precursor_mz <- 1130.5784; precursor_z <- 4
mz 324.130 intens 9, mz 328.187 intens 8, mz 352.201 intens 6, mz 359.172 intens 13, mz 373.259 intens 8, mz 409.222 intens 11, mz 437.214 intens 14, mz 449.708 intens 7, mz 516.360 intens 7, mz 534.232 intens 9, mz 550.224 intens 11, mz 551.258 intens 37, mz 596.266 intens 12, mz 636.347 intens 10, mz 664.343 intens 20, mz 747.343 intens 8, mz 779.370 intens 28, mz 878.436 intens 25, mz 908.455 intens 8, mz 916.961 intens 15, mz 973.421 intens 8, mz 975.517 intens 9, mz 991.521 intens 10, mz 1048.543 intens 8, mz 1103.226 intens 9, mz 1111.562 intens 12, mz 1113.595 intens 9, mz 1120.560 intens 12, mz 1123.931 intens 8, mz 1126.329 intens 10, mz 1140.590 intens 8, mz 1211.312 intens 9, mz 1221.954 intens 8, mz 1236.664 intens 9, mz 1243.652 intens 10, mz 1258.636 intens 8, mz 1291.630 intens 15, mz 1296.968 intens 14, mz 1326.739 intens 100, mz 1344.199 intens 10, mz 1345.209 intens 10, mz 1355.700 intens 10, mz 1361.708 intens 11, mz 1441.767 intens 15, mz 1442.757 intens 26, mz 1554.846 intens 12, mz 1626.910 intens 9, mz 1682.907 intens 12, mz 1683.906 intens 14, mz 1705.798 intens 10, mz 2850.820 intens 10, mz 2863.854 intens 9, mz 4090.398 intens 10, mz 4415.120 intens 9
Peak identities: no assignments
Suggested sequence: unknown
Observed mass: 4518.284 Da

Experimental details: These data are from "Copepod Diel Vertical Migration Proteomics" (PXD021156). The biological material was derived from Pleuromamma xiphias. Sample conditions: material: whole body (single copepod); setting: open ocean, subtropical Atlantic, plankton tow. Protein digestion was performed with trypsin. Mass spectrometer: Q Exactive. Fragmentation method: HCD.